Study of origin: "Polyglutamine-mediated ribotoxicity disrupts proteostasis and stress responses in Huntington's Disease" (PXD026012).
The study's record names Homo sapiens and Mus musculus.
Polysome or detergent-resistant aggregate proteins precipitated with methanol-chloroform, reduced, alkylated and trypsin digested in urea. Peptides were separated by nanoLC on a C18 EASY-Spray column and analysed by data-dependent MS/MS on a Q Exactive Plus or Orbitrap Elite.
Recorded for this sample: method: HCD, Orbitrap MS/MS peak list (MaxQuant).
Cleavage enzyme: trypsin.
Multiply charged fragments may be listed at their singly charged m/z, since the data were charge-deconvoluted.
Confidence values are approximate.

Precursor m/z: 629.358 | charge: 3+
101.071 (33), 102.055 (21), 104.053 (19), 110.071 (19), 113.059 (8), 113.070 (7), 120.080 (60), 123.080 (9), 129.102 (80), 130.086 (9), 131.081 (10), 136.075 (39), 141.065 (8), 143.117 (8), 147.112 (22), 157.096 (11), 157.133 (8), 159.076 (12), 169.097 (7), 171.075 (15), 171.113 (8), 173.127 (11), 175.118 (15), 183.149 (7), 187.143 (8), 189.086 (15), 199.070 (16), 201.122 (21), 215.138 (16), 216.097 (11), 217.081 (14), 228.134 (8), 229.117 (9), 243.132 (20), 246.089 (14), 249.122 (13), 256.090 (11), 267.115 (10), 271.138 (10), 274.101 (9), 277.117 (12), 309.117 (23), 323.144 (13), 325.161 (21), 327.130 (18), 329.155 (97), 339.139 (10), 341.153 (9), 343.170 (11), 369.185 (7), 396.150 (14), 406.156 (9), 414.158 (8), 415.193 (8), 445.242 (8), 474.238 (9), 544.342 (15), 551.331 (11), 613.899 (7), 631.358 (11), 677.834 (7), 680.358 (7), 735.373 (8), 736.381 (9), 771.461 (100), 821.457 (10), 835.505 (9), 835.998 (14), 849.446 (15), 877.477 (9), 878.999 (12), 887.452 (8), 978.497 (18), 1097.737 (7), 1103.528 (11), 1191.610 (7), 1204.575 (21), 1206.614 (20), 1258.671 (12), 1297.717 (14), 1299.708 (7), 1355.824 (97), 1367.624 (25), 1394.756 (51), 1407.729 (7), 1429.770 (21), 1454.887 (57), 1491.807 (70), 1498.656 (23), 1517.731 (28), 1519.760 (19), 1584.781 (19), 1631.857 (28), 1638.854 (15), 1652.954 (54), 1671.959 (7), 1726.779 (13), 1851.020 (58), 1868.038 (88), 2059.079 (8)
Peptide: ESQSVEEALKKLGIQVK - 99%
Cleavages seen: 9 of 16; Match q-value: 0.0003; Observed mass: 1885.052 Da; Order not shown by the fragments: A8-L12, G13-V16
Fragment assignments:
y14++: 771.461
y12+: 1355.824
y1-H2O+: 129.102
y13+: 1454.887
y15-NH3+: 1652.954
immonium Q: 101.071
y1+: 147.112
a1+: 102.055
b3-H2O+: 327.130
b2-H2O+: 199.070
y5+: 544.342
a2+: 189.086
b2+: 217.081
y16++: 878.999
y1-NH3+: 130.086
b4-H2O+: 414.158
y11++: 613.899
y10+: 1097.737